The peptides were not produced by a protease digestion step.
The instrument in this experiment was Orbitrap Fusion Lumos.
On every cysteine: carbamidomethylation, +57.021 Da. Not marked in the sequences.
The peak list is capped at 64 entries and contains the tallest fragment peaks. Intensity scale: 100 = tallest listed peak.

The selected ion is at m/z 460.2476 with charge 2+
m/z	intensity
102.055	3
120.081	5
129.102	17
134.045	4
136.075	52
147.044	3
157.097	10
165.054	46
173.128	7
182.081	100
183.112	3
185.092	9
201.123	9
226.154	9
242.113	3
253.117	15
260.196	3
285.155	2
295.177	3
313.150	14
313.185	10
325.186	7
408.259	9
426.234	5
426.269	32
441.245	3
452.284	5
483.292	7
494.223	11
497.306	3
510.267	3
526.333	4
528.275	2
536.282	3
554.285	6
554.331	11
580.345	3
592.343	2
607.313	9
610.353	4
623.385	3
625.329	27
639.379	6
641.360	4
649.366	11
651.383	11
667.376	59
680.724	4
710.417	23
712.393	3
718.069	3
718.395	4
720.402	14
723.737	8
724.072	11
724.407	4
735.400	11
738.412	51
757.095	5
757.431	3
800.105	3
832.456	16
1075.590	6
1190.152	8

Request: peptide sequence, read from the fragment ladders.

The precursor has m/z 460.2476 and charge 2+, which gives a neutral mass of 918.481 Da.

y-ion ladder, read starting at the C-terminus, from H2O plus a proton (19.018):
y1 182.081: +163.063 = Y
y2 253.117: +71.036 = A
y ion 494.223: +241.106 = unidentified residues
y ion 607.313: +113.090 = L/I
y ion 735.400: +128.087 = K
y ion 832.456: +97.056 = P
From the last y ion up to MH+: 87.03 = S

b series, N-terminal end first, starting from the mass of a proton (1.007):
b2 185.092: +184.085 = maybe P + S; order not shown
b3 313.185: +128.093 = K
b4 426.269: +113.084 = L/I
b6 610.353: +184.084 = maybe P + S; order not shown
b7 667.376: +57.023 = G
b8 738.412: +71.036 = A
Gap between the last b ion and the whole peptide (MH+, less water): 163.07 = Y

So far the sequence reads SPKL<gap 184.084>GAY, with masses in place of the unread parts. I and L are not distinguished.

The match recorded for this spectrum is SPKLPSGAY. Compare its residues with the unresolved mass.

184.084 Da is PS, whose residues add up to 184.085.
Calculated mass 918.481 Da; observed 918.481 Da.

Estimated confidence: 0.99
Ions assigned:
| m/z | ion |
|---|---|
| 182.08 | y1 |
| 667.38 | b7 |
| 136.08 | Imm-Y |
| 738.41 | b8 |
| 426.27 | b4 |
| 710.42 | a8 |
| 832.46 | y8 |
| 253.12 | y2 |
| 313.15 | internal-PSGA |
| 720.40 | b8-H2O |
| 735.40 | y7 |
| 649.37 | b7-H2O |
| 494.22 | y5 |
| 313.19 | b3 |
| 157.10 | a2 |
| 607.31 | y6 |
| 185.09 | b2 |
| 226.15 | internal-PK |
| 408.26 | b4-H2O |
| 325.19 | b7-H2O²⁺ |
| 639.38 | a7 |
| 610.35 | b6 |
| 295.18 | b3-H2O |
| 580.35 | internal-PKLPSG |
| 242.11 | internal-PSG |
| 592.34 | b6-H2O |